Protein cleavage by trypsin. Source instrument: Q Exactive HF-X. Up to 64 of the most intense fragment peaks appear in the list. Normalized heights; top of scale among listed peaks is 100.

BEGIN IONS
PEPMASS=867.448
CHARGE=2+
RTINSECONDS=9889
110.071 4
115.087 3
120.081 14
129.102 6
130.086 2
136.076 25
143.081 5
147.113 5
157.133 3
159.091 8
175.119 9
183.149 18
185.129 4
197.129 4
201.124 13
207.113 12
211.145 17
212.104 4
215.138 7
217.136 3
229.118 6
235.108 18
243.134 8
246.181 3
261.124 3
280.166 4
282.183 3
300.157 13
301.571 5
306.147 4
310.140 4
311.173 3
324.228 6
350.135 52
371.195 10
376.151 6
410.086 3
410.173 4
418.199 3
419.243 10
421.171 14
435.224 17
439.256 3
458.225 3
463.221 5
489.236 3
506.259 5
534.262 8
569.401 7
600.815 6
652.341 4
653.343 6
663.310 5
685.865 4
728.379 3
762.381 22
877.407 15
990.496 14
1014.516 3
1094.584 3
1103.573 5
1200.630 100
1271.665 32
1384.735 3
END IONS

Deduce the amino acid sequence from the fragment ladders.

Precursor neutral mass is 1732.881 Da (m/z 867.448, charge state 2+).

Take water plus a proton (19.018) as the start and read the y series from the C-terminus:
y1 175.119: +156.101 = R
y3 419.243: +244.124 = a gap consistent with F + P, or L/I + M
y5 663.310: +244.067 = a gap consistent with D + E
y6 762.381: +99.071 = V
y7 877.407: +115.026 = D
y8 990.496: +113.089 = L/I
y9 1103.573: +113.077 = L/I
y11 1271.665: +168.092 = a gap consistent with A + P
y12 1384.735: +113.070 = L/I
Subtracting the last y ion from MH+: 349.15 = a gap consistent with W + Y

Here is the b series, read from the N-terminus and starting from a proton (1.007):
b2 235.108: +234.101 = a gap consistent with A + Y, or F + S, or H + P
b3 350.135: +115.027 = D
b4 463.221: +113.086 = L/I
b5 534.262: +71.041 = A
b? 1200.630: +666.368 = a gap, left open

Between the cleavages of b 534.262 and y 1103.573, by the precursor mass: 97.06 = P
Between the cleavages of b 1200.630 and y 663.310, by the precursor mass: 129.04 = E
Between the cleavages of b 1200.630 and y 419.243, by the precursor mass: 115.02 = D

What the steps support is [234.101]DLAPLLDVED[244.124]R; they leave the rest open. L = Leu or Ile.

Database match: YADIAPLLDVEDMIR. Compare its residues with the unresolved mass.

YA weighs 234.100, for the gap of 234.101.
MI weighs 244.125, for the gap of 244.124.
Its calculated mass is 1732.871 Da, and the precursor gives 1732.881.

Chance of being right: 90%
Assignments: imm Y at 136.076, IA-CO internal at 157.133, y1 at 175.119, PL-CO internal at 183.149, IA internal at 185.129, DI-CO internal at 201.124, a2 at 207.113, PL internal at 211.145, DI internal at 229.118, b2 at 235.108, IAP internal at 282.183, ADI internal at 300.157, PLL internal at 324.228, b3 at 350.135, ADIA internal at 371.195, y3 at 419.243, a4 at 435.224, PLLD internal at 439.256, b4 at 463.221, a5 at 506.259, b5 at 534.262, y10^2 at 600.815, y5 at 663.310, y6 at 762.381, y7 at 877.407, y8 at 990.496, y9 at 1103.573, b11 at 1200.630, y11 at 1271.665, y12 at 1384.735